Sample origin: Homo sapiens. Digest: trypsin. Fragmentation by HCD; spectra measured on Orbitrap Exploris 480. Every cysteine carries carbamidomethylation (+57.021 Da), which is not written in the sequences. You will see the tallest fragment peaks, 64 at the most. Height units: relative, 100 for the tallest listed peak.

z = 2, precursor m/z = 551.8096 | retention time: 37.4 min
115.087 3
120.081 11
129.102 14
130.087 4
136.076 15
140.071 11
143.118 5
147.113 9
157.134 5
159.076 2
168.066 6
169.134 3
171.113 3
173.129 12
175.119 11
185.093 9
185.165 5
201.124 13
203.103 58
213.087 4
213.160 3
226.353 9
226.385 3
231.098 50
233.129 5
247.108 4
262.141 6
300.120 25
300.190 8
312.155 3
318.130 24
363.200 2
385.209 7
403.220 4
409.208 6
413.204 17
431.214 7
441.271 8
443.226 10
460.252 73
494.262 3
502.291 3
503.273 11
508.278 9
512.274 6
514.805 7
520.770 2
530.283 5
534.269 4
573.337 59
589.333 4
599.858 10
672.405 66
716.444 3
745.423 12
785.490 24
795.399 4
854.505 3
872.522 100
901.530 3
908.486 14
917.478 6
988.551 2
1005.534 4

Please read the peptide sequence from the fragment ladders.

In neutral form, the 2+ precursor at m/z 551.8096 has a mass of 1101.605 Da.

In the y series, reading runs from the C-terminus and begins at water plus a proton (19.018):
y1 175.119: +156.101 = R
y3 363.200: +188.081 = a gap (could be G + M, or S + T, in either order)
y4 460.252: +97.052 = P
y5 573.337: +113.085 = L/I
y6 672.405: +99.068 = V
y7 785.490: +113.085 = L/I
y8 872.522: +87.032 = S
Taking the last y ion from MH+ leaves 230.09 = a gap (could be E + T, or M + V, in either order)

The b series is read from the N-terminus and starts from a proton (1.007):
b2 231.098: +230.091 = a gap (could be E + T, or M + V, in either order)
b3 318.130: +87.032 = S
b4 431.214: +113.084 = L/I
b5 530.283: +99.069 = V

Sequence with mass gaps: {230.091}SLVLP{188.081}R. Any L could be I.

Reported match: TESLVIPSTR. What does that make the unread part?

230.091: TE, 230.090 by calculation
188.081: ST, 188.080 by calculation
Peptide mass: 1101.603 Da (calculated).

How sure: 99%
Explained peaks: 173.129 int(SL-CO), 175.119 y1, 185.093 int(PS), 185.165 int(LV-CO), 201.124 int(SL), 203.103 a2, 213.087 b2-H2O, 213.160 int(LV), 231.098 b2, 300.120 b3-H2O, 300.190 int(SLV), 318.130 b3, 363.200 y3, 403.220 a4, 413.204 b4-H2O, 431.214 b4, 443.226 y4-NH3, 460.252 y4, 502.291 a5, 512.274 b5-H2O, 530.283 b5, 573.337 y5, 672.405 y6, 785.490 y7, 854.505 y8-H2O, 872.522 y8